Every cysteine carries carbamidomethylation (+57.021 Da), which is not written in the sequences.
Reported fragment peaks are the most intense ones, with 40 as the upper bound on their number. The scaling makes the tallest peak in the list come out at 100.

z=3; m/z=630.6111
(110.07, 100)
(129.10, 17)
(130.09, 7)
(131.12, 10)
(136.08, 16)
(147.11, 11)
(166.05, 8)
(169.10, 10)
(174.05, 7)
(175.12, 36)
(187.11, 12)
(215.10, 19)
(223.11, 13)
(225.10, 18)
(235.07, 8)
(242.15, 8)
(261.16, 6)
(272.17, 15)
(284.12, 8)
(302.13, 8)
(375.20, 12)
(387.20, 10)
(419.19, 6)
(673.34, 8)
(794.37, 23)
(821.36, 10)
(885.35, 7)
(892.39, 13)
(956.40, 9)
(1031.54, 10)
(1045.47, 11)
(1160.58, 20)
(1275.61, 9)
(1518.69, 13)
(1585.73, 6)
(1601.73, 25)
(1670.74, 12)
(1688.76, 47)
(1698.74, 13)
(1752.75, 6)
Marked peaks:
175.12	y1
387.20	y3
1031.54	y8
1160.58	y9
1275.61	y10
1518.69	y12
1752.75	y14
225.10	b2
673.34	y5-NH3
1601.73	y13-CH4SO
1688.76	y14-CH4SO
110.07	immonium H
Candidate peptides:
1) HSM(+15.99)NEDENNIFRPDR: very strong, 99%
Mass error: -0.4 ppm; Intensity explained: 50%; Bonds covered: 8 of 14; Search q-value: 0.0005

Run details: The study's record names Spodoptera frugiperda and Trichoplusia ni. Conditions of this sample: strain: Sf21; material: cells; extract: tryptic peptides, high pH reversed-phase prefractionated; method: MaxQuant Andromeda peak list, HCD FTMS. Digestion: trypsin. Where isotope peaks gave a fragment's charge, it was converted to its singly charged m/z.